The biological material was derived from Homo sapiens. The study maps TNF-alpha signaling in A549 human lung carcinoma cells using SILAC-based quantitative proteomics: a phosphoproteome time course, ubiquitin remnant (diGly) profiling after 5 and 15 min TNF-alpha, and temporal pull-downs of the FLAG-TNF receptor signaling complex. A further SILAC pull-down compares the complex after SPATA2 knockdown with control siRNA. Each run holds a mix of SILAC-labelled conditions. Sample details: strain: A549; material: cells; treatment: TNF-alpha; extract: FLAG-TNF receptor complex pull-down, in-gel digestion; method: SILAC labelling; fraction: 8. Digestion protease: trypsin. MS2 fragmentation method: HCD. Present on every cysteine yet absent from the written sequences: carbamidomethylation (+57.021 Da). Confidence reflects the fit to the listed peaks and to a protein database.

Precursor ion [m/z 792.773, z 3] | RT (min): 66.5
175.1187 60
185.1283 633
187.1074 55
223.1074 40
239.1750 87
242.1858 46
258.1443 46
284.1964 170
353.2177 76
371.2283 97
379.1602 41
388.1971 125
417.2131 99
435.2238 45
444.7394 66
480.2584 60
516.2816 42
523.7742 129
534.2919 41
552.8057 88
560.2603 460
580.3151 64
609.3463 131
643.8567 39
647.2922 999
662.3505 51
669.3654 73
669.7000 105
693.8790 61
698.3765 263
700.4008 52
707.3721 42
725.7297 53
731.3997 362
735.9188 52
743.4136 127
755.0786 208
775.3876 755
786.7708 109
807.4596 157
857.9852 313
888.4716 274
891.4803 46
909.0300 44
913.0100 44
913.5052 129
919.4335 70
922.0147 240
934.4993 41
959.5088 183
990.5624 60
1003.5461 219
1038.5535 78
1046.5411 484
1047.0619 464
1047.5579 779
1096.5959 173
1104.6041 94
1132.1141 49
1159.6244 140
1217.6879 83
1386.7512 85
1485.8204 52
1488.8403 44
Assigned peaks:
175.1187,y1 +R
560.2603,y4 +PCQ
647.2922,y5 +S
775.3876,y6 +K
388.1971,y6^2
888.4716,y7 +I
444.7394,y7^2
959.5088,y8 +A
480.2584,y8^2
1046.5411,y9 +S
523.7742,y9^2
1159.6244,y10 +L
580.3151,y10^2
1386.7512,y12 +NL
693.8790,y12^2
1485.8204,y13 +V
743.4136,y13^2
807.4596,y14^2 +K
857.9852,y15^2 +T
922.0147,y16^2 +Q
1003.5461,y17^2 +Y
1047.0619,y18^2 +S
698.3765,y18^3
1096.5959,y19^2 +V
731.3997,y19^3
1132.1141,y20^2 +A
755.0786,y20^3
185.1283,b2 +IA
284.1964,b3 +V
371.2283,b4 +S
534.2919,b5 +Y
662.3505,b6 +Q
990.5624,b9 +TKV
1104.6041,b10 +N
552.8057,b10^2
1217.6879,b11 +L
609.3463,b11^2
1488.8403,b14 +LSA
909.0300,b17^2 +IKS
913.0100,y16-H2O^2
913.5052,y16-NH3^2
1038.5535,y18-NH3^2
353.2177,b4-H2O
516.2816,b5-H2O
700.4008,b13-H2O^2
735.9188,b14-H2O^2
786.7708,precursor-H2O^3
187.1074,int(VS)
242.1858,int(IK)
258.1443,int(AVS)
379.1602,int(SYQ)
1047.5579,y18^2 13C
Top hit: IAVSYQTKVNLLSAIKSPCQR - near certain
Calculated monoisotopic mass: 2375.2995 Da | Matched intensity: 93% | Cleavages seen: 18 of 20 | Measured neutral mass: 2375.297 Da | Stretches of unproven order: P18-Q20